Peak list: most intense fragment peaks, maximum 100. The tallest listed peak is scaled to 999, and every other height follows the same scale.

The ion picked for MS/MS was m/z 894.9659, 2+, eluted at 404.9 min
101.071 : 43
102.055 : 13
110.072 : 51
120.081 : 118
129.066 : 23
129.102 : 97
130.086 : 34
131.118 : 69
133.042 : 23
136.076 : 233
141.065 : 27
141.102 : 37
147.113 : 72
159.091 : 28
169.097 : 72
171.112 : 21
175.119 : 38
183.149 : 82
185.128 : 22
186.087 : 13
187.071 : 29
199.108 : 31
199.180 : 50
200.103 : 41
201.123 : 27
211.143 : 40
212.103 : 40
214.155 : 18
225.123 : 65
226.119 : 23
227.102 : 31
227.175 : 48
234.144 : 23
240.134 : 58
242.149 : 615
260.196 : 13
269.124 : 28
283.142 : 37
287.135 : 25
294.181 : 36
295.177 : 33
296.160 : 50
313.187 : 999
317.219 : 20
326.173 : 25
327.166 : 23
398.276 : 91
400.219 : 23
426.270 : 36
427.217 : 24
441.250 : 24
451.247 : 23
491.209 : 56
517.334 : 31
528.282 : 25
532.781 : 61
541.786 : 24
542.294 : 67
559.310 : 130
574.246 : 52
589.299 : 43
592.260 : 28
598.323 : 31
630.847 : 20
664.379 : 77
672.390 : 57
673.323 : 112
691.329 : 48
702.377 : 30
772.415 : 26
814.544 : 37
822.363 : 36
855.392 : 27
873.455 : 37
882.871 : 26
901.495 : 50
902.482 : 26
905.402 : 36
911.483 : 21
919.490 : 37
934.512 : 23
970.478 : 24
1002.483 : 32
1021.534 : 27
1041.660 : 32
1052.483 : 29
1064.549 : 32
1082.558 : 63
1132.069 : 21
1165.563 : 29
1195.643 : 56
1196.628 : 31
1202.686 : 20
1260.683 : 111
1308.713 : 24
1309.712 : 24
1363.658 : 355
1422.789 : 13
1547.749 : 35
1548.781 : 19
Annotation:
y1 +K	147.113
y2 +F	294.181
y3 +F	441.250
y4 +T	542.294
y7 +TVM	873.455
y9 +YE	1165.563
y11 +PT	1363.658
b2 +IQ	242.149
b3 +A	313.187
b4 +I	426.270
y1-H2O	129.102
y1-NH3	130.086
y11-H2O 2+	673.323
b2-NH3	225.123
b3-H2O	295.177
b3-NH3	296.160
a2	214.155
a4	398.276
internal PT-CO	171.112
internal IP-CO	183.149
internal AI	185.128
internal PT	199.108
internal QA	200.103
internal TV	201.123
internal IP	211.143
internal PTYE	491.209
internal PTYET	592.260
internal PTYETV	691.329
imm(Q)	101.071
imm(E)	102.055
imm(F)	120.081
imm(Y)	136.076
Sequence: IQAIPTYETVMTFFK (near certain)
Formula: C85H129N17O23S
Monoisotopic mass: 1787.9168 Da
Precursor mass error: +0.3 ppm
Bonds covered: 9 of 14
Taxon: Homo sapiens
Measured neutral mass: 1787.917 Da

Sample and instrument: The sample was sourced from Homo sapiens. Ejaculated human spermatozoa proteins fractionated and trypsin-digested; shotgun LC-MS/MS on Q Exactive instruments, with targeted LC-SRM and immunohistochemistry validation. The sample: material: ejaculated spermatozoa. For digestion, trypsin was used. How were the ions fragmented? By HCD.